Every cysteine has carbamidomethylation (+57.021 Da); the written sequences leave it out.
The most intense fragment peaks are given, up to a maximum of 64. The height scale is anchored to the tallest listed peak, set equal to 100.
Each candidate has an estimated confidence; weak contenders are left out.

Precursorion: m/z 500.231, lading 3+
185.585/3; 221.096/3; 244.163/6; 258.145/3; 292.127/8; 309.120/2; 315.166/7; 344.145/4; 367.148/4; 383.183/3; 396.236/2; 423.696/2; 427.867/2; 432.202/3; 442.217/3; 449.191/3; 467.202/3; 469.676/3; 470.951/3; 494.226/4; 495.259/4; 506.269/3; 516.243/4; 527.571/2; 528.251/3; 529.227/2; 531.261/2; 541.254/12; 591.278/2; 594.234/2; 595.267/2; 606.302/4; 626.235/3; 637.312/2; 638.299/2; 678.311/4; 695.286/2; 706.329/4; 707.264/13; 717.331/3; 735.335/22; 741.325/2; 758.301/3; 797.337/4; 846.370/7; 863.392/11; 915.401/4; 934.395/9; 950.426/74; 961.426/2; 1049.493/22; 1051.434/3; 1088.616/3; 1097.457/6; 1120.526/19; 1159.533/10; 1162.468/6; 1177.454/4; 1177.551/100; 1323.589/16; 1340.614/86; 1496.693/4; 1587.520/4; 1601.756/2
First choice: SAYGAVSQGHCHPK
Estimated probability: 0.99
Runners-up: nothing close
Calculated mass: 1497.6783 Da
Matched intensity: 74%
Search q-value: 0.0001
Source protein: Ornithine aminotransferase, mitochondrial (Oat, P29758)
Residues: 83-96
Taxon: Mus musculus
Residues the ladder does not order: C11-H12, P13-K14
Interpreted peaks: {"1177.551": "y11", "1340.614": "y12", "950.426": "y8", "1049.493": "y9", "735.335": "y6", "1120.526": "y10", "1323.589": "y12-NH3", "541.254": "y4", "863.392": "y7", "1159.533": "y11-H2O", "292.127": "internal AYG", "846.370": "y7-NH3", "315.166": "internal VSQ", "244.163": "y2", "706.329": "y13²⁺", "516.243": "y9-H2O²⁺", "494.226": "precursor-H2O³⁺", "678.311": "y5", "432.202": "y7²⁺", "467.202": "y8-NH3²⁺", "258.145": "internal AVS"}

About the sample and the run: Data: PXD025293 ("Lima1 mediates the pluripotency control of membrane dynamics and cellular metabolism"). Taxon: Mus musculus. Sample details: treatment: proximity-dependent biotinylation of Lima1 interactors; extract: anti-biotin antibody enrichment of biotinylated peptides. Digest: trypsin. Spectrometer: timsTOF Pro. The peak lists were processed by MaxQuant, which moves fragments of known charge to their 1+ m/z.